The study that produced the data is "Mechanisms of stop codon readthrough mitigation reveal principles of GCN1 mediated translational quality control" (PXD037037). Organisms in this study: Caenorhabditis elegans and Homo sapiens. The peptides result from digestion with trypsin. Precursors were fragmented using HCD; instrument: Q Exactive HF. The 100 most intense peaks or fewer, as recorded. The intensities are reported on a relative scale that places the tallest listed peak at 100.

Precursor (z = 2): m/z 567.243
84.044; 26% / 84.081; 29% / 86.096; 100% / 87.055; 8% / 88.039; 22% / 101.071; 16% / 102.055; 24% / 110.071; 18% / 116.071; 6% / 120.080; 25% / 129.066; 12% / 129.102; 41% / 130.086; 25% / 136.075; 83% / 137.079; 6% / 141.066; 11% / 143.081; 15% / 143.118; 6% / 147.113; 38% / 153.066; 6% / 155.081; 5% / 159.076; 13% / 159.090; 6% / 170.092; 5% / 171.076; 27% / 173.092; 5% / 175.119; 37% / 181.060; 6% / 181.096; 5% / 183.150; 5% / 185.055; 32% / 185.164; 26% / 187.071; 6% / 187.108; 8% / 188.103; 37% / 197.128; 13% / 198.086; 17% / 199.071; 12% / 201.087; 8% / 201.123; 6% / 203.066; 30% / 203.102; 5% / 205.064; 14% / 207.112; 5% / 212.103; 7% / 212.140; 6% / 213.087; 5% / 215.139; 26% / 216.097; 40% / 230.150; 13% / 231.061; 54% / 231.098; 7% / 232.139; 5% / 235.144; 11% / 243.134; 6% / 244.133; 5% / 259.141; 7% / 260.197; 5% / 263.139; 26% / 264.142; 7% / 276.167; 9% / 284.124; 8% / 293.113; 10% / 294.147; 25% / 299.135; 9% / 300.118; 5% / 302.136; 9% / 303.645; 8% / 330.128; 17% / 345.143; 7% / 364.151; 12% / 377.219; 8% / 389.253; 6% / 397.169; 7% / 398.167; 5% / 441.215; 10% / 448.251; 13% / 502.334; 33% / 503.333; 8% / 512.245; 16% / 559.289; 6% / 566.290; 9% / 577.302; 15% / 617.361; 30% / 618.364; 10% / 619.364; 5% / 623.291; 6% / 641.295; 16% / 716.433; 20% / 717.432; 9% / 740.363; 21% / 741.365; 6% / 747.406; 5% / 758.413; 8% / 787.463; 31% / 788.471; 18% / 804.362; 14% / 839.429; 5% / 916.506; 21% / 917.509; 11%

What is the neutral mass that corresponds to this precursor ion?
1132.471 Da; that is (m/z − 1.00728) times 2.

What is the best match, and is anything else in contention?
DDVYEAFM[Oxidation]K (prob. 0.99)

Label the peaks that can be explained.
imm(E-H2O)	84.04
imm(K-NH3)	84.08
a1+	88.04
imm(E)	102.06
imm(F)	120.08
y1-H2O+	129.10
y1-NH3+	130.09
imm(Y)	136.08
imm(Y) isotope	137.08
y1+	147.11
a2+	203.07
y2-CH4SO+	230.15
b2+	231.06
y2+	294.15
a3+	302.14
b3+	330.13
internal YEA	364.15
y3-CH4SO+	377.22
y3+	441.22
y4-CH4SO+	448.25
y5+	641.30
y6-CH4SO+	740.36
y6-CH4SO+ isotope	741.37
y6+	804.36
y7-CH4SO+	839.43
Probably mixed in: NTEAVDLITR, 2+, precursor 566.30. Ions: y1+ 175.12, b2+ 216.10, y2+ 276.17, y3+ 389.25, y4+ 502.33, y5+ 617.36, y6+ 716.43, y7+ 787.46, y8+ 916.51